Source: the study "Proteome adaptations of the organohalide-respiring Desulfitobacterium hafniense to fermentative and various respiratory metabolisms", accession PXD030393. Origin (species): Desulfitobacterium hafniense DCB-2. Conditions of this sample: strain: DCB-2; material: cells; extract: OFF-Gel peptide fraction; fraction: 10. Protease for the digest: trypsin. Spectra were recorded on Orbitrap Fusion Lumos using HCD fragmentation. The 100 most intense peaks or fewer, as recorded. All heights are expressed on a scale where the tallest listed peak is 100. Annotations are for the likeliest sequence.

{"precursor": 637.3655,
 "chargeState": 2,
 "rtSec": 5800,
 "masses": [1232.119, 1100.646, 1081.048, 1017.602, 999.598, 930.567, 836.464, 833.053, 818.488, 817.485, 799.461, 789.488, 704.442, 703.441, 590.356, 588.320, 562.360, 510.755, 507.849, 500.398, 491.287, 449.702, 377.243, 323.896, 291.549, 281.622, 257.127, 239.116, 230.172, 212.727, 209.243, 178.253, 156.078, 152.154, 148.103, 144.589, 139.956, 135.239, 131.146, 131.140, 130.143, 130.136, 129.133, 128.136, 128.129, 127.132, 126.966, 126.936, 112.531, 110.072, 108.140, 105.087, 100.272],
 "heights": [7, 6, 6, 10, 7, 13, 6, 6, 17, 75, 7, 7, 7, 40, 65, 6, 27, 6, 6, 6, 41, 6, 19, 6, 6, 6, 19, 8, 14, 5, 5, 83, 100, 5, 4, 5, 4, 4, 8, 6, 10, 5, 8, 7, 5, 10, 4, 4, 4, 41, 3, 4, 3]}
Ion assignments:
m/z 156.078: y1
m/z 257.127: y2
m/z 377.243: b1
m/z 491.287: b2
m/z 590.356: b3
m/z 703.441: b4
m/z 817.485: b5
m/z 930.567: b6
m/z 1017.602: b7
m/z 239.116: y2-H2O
m/z 999.598: b7-H2O
m/z 1100.646: b8-H2O
m/z 562.360: a3
m/z 789.488: a5
m/z 110.072: immonium H
m/z 230.172: cleaved tag
m/z 127.132: reporter ion
m/z 128.129: reporter ion
m/z 128.136: reporter ion
m/z 129.133: reporter ion
m/z 130.136: reporter ion
m/z 130.143: reporter ion
m/z 131.140: reporter ion
m/z 131.146: reporter ion
m/z 704.442: b4 M+1
m/z 818.488: b5 M+1
Shortlist: {"[TMT6plex]-FNVLNISTH": 0.99}
PTMs: a TMT 6/10/11-plex tag on the N-terminus | Molecular formula: C55[13C]4H93N14[15N]O16 | Error: +10.6 ppm | Intensity explained: 72% | Source protein: CDP-diacylglycerol--serine O-phosphatidyltransferase (Dhaf_3028, B8FZZ0) | Species: Desulfitobacterium hafniense | Neutral mass: 1272.716 Da | Order not shown by the fragments: none